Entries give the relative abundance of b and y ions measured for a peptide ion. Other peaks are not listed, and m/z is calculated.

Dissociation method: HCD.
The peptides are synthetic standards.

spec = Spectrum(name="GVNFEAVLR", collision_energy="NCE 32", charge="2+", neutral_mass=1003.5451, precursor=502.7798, MZ=[157.10, 175.12, 271.14, 288.20, 294.18, 367.71, 387.27, 418.21, 424.73, 458.31, 587.35, 734.42, 830.44, 848.46], ab=[38, 27, 34, 20, 18, 4, 21, 4, 1, 78, 100, 63, 1, 72], ion=["b2", "y1", "b3", "y2", "y5++", "y6++", "y3", "b4", "y7++", "y4", "y5", "y6", "b8", "y7"])

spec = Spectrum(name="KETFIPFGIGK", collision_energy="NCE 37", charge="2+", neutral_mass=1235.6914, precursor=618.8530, MZ=[147.11, 204.13, 258.14, 261.16, 317.22, 358.70, 359.19, 374.24, 506.26, 521.31, 618.36, 619.34, 716.40, 731.45, 863.47, 878.51, 920.49, 979.56, 1033.57, 1090.59, 1108.60], ab=[7, 36, 14, 1, 9, 1, 4, 24, 4, 9, 100, 38, 1, 13, 1, 4, 7, 10, 2, 2, 5], ion=["y1", "y2", "b2", "y5++", "y3", "b6++", "b3", "y4", "b4", "y5", "y6", "b5", "b6", "y7", "b7", "y8", "b8", "y9", "b9", "b10", "y10"])

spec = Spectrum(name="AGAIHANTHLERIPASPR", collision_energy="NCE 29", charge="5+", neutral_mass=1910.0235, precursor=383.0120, MZ=[129.07, 175.12, 266.16, 272.17, 313.19, 359.20, 392.56, 398.74, 426.24, 430.24, 463.26, 464.26, 487.94, 518.28, 519.81, 527.29, 533.62, 571.32, 588.34, 638.86, 640.38, 695.88, 731.40], ab=[8, 11, 6, 4, 2, 6, 10, 7, 5, 5, 26, 6, 25, 5, 62, 17, 100, 11, 17, 10, 5, 22, 41], ion=["b2", "y1", "y7+++", "y2", "b4", "y3", "y10+++", "y7++", "y11+++", "y4", "y8++", "y12+++", "y13+++", "b15+++", "y9++", "y5", "y14+++", "y15+++", "y10++", "y11++", "y6", "y12++", "y13++"])

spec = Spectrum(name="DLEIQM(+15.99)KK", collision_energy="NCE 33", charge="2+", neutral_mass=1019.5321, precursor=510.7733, MZ=[147.11, 229.12, 275.21, 332.20, 358.16, 396.72, 422.24, 453.26, 471.24, 550.30, 599.30, 663.39, 792.43], ab=[35, 100, 15, 10, 58, 41, 21, 41, 5, 38, 2, 66, 81], ion=["y1", "b2", "y2", "y5++", "b3", "y6++", "y3", "y7++", "b4", "y4", "b5", "y5", "y6"])

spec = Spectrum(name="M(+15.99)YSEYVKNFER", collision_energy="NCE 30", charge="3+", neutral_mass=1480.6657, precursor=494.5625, MZ=[175.12, 226.12, 304.16, 311.11, 347.19, 396.72, 398.14, 451.23, 478.25, 542.77, 565.27, 586.29, 667.82, 693.37, 792.44, 955.50], ab=[26, 3, 9, 7, 26, 9, 2, 31, 35, 10, 100, 73, 32, 57, 16, 11], ion=["y1", "y3++", "y2", "b2", "y5++", "y6++", "b3", "y3", "y7++", "y8++", "y4", "y9++", "y10++", "y5", "y6", "y7"])

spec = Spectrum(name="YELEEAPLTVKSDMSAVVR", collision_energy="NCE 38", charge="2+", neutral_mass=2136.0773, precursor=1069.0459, MZ=[175.12, 293.11, 373.26, 406.20, 496.76, 531.32, 535.24, 662.37, 701.89, 777.39, 864.42, 992.52, 1091.59, 1192.64, 1305.72, 1402.77, 1473.81], ab=[35, 100, 6, 19, 4, 6, 14, 52, 6, 14, 47, 48, 24, 26, 5, 53, 7], ion=["y1", "b2", "y3", "b3", "y9++", "y5", "b4", "y6", "y13++", "y7", "y8", "y9", "y10", "y11", "y12", "y13", "y14"])

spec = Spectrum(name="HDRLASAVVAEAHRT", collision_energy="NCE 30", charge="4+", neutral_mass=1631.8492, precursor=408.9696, MZ=[120.07, 205.10, 207.12, 242.63, 253.09, 261.64, 276.17, 297.16, 307.16, 340.68, 342.67, 376.20, 392.21, 413.23, 425.73, 441.74, 475.26, 484.26, 510.78, 520.78, 575.30, 593.32, 613.31, 680.35, 684.34, 751.38, 783.41, 850.45, 949.52, 1020.56], ab=[2, 2, 15, 15, 1, 1, 9, 3, 2, 9, 6, 77, 3, 31, 100, 1, 36, 43, 13, 1, 2, 2, 29, 2, 28, 33, 4, 26, 3, 1], ion=["y1", "b3++", "y3++", "y4++", "b2", "b4++", "y2", "b5++", "y5++", "b6++", "y6++", "b7++", "y7++", "y3", "b8++", "y8++", "b9++", "y4", "b10++", "y10++", "b11++", "b5", "y5", "b6", "y6", "b7", "y7", "b8", "b9", "b10"])

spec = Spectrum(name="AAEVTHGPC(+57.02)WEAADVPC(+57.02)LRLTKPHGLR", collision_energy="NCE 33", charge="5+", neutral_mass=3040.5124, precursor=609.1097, MZ=[143.08, 175.12, 241.65, 272.12, 290.17, 345.22, 371.19, 462.21, 482.28, 483.28, 516.30, 539.34, 554.65, 555.25, 578.33, 579.34, 595.88, 602.01, 619.77, 666.32, 675.89, 724.42, 773.95, 831.47, 866.99, 902.50, 923.40, 967.03, 1060.07, 1109.48, 1238.53], ab=[31, 5, 2, 10, 8, 4, 1, 2, 2, 35, 15, 1, 4, 1, 7, 11, 2, 5, 2, 3, 5, 100, 29, 26, 18, 21, 8, 8, 1, 4, 1], ion=["b2", "y1", "y4++", "b3", "y5++", "y3", "b4", "b9++", "y4", "y12+++", "y13+++", "y9++", "y14+++", "b10++", "y15+++", "y5", "y10++", "y16+++", "b11++", "b7", "y11++", "y12++", "y13++", "y14++", "y15++", "y16++", "b9", "y17++", "y18++", "b10", "b11"])